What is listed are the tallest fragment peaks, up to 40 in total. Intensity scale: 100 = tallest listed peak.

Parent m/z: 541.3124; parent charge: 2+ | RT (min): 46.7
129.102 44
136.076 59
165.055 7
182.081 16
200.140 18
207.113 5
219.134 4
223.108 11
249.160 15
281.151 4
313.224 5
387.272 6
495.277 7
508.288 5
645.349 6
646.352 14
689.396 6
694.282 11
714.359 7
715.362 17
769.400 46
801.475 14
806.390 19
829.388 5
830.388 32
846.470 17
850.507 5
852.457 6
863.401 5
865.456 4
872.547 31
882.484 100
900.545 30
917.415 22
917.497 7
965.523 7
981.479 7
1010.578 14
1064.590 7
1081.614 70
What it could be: {"AKIFRGQVY": "99%"}
Modifications: none
Intensity explained: 57%
Bond coverage: 5 of 8
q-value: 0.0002
Measured neutral mass: 1080.610 Da
Order taken from the database: F4-Q7
Fragment matches:
| m/z | ion |
|---|---|
| 882.48 | y7 |
| 1081.61 | prec |
| 136.08 | immonium Y |
| 769.40 | y6 |
| 872.55 | a8 |
| 900.55 | b8 |
| 200.14 | b2 |
| 182.08 | y1 |
| 801.48 | b7 |
| 1010.58 | y8 |
| 313.22 | b3 |
| 865.46 | y7-NH3 |
| 281.15 | y2 |

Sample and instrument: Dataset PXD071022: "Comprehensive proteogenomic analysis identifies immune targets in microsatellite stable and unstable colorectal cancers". The sample analysed here came from Homo sapiens. Experimental condition: material: primary tumor tissue (colon); clinical group: colorectal adenocarcinoma; extract: HLA class I peptides (W6/32 immunoprecipitation). Protease: none. Instrument used: Orbitrap Ascend.